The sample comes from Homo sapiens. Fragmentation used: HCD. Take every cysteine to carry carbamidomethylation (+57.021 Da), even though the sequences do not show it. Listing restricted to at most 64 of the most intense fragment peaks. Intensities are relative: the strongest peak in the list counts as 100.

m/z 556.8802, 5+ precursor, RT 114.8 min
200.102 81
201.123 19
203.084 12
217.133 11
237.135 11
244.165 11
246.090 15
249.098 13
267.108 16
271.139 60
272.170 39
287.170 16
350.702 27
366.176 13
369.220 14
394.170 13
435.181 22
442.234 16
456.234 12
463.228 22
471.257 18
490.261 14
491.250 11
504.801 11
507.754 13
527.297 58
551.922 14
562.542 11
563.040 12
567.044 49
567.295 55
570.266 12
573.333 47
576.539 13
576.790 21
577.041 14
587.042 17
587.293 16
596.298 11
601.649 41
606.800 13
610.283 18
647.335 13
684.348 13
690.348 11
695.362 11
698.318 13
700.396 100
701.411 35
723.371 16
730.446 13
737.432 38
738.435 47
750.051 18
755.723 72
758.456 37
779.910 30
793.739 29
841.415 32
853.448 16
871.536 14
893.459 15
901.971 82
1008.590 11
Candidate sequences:
#1 (carb)-GVAMNPVEHPFGGGNHQHIGKPSTIR | 99%
Mods: carbamylation on the N-terminus | Error: -2.8 ppm | Intensity explained: 38% | Bond coverage: 13 of 25 | Measured neutral mass: 2779.365 Da
Peak identities: {"573.33": "y5", "287.17": "y5²⁺", "871.54": "y8", "1008.59": "y9", "504.80": "y9²⁺", "779.91": "y15²⁺", "853.45": "y16²⁺", "901.97": "y17²⁺", "601.65": "y17³⁺", "647.34": "y18³⁺", "690.35": "y19³⁺", "723.37": "y20³⁺", "755.72": "y21³⁺", "793.74": "y22³⁺", "200.10": "b2", "271.14": "b3", "893.46": "y17-NH3²⁺", "366.18": "int VEH", "463.23": "int PVEH"}